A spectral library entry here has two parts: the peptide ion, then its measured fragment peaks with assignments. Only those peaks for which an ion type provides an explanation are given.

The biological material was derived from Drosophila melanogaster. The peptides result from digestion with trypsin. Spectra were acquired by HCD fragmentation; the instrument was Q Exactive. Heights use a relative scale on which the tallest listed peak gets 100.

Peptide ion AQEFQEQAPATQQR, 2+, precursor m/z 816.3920
<peaks>
101.071  20 immonium Q
102.055  4 immonium E
120.081  18 immonium F
169.097  4 int AP
175.119  22 y1
183.077  20 b2-NH3
200.103  57 b2
257.125  4 int QQ
258.108  12 int QE
276.134  11 int FQ
303.178  9 y2
312.119  10 b3-NH3
329.146  39 b3
387.167  9 int QEF-H2O
405.176  14 int QEF
431.236  4 y3
476.213  5 b4
532.287  8 y4
683.343  9 y6-NH3
700.374  100 y6
771.411  50 y7
882.440  4 y8-NH3
899.471  30 y8
1028.512  39 y9
1139.545  10 y10-NH3
1156.566  24 y10
1432.671  8 y12
</peaks>
Confidence in the match: 0.99

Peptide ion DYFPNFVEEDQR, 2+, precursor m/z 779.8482
<peaks>
101.071  18 immonium Q
102.055  15 immonium E
120.081  66 immonium F
136.076  100 immonium Y
158.092  15 y1-NH3
175.119  18 y1
251.102  43 a2
279.096  13 b2
303.177  32 y2
676.281  14 y5
775.359  13 y6
922.423  11 y7
1133.522  28 y9
</peaks>
Confidence in the match: 0.90

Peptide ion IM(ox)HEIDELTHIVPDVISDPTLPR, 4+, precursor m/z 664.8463
<peaks>
102.055  17 immonium E
110.071  42 immonium H
175.119  18 y1
255.145  11 y2-NH3
272.172  11 y2
283.175  13 y5-H2O(2+)
292.181  37 y5(2+)
312.155  19 int VPD
385.255  7 y3
486.304  17 y4
565.344  8 y5-H2O
583.356  100 y5
609.281  11 b10-H2O(2+)
618.289  29 b10(2+)
674.832  23 b11(2+)
698.385  9 y6
724.365  23 b12(2+)
785.415  29 y7
830.406  12 b14(2+)
830.908  19 b14(2+) M+1
879.932  8 b15(2+)
</peaks>
Confidence in the match: 0.98

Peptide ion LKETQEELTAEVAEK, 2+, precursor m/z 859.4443
<peaks>
101.071  3 immonium Q
102.055  4 immonium E
129.102  100 y1-H2O
130.086  10 y1-NH3
147.112  19 y1
173.091  3 int TA
201.087  5 int AE
225.159  3 b2-NH3
230.113  3 int TQ
242.186  21 b2
258.144  14 y2-H2O
259.090  2 int EE
276.155  11 y2
300.154  3 int AEV
302.134  3 int TAE
341.146  4 int ETQ-H2O
347.191  25 y3
353.217  6 b3-H2O
359.155  2 int ETQ
371.228  19 b3
401.204  2 int TAEV
446.260  16 y4
488.195  4 int ETQE
575.302  9 y5
600.336  4 b5
636.820  3 b11(2+)
646.339  11 y6
729.377  4 b6
747.387  14 y7
793.900  2 y14-H2O(2+)
802.903  12 y14(2+)
850.440  6 p-H2O(2+)
971.500  6 b8
989.513  12 y9
1072.554  3 b9
1100.543  3 y10-H2O
1118.555  15 y10
1143.584  2 b10
1229.588  5 y11-NH3
1246.613  7 y11
1272.634  7 b11
1329.648  2 y12-H2O
1347.661  16 y12
1371.699  2 b12
1458.695  4 y13-H2O
1476.702  16 y13
</peaks>
Confidence in the match: 0.99

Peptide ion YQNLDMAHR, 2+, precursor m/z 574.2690
<peaks>
101.071  4 immonium Q
110.072  10 immonium H
112.087  2 immonium R-NH3
136.076  100 immonium Y
158.093  3 y1-NH3
175.119  25 y1
200.139  4 int NL-CO
228.135  2 int NL
243.109  5 int QN
264.135  2 a2
275.102  11 b2-NH3
292.129  24 b2
295.152  3 y2-NH3
312.178  8 y2
366.185  2 y3-NH3
383.215  9 y3
389.144  3 b3-NH3
406.172  6 b3
483.733  7 y8-H2O(2+)
514.255  28 y4
612.253  2 y5-NH3
629.282  24 y5
742.366  12 y6
839.384  8 y7-NH3
856.409  51 y7
967.442  8 y8-NH3
984.476  3 y8
</peaks>
Confidence in the match: 0.99

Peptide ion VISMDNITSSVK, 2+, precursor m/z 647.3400
<peaks>
104.053  3 immonium M
129.102  10 y1-H2O
130.086  5 y1-NH3
147.113  9 y1
159.113  4 int SV-CO
173.129  6 int IS-CO
183.113  2 int IS-H2O
185.165  100 a2
187.108  3 int SV
191.085  10 int SM-CO
200.139  8 int NI-CO
201.123  8 int IS
213.160  26 b2
215.139  3 int IT
219.080  4 int SM
228.134  7 int NI
230.077  3 int DN
246.182  4 y2
282.180  5 b3-H2O
300.192  8 b3
333.213  5 y3
334.106  3 int SMD
343.161  2 int DNI
361.117  2 int MDN
420.245  13 y4
444.207  2 int DNIT
448.150  6 int SMDN
521.293  20 y5
634.379  5 y6
748.427  9 y7
863.447  16 y8
994.486  8 y9
1063.508  4 y10-H2O
1081.519  54 y10
1194.605  3 y11
</peaks>
Confidence in the match: 0.99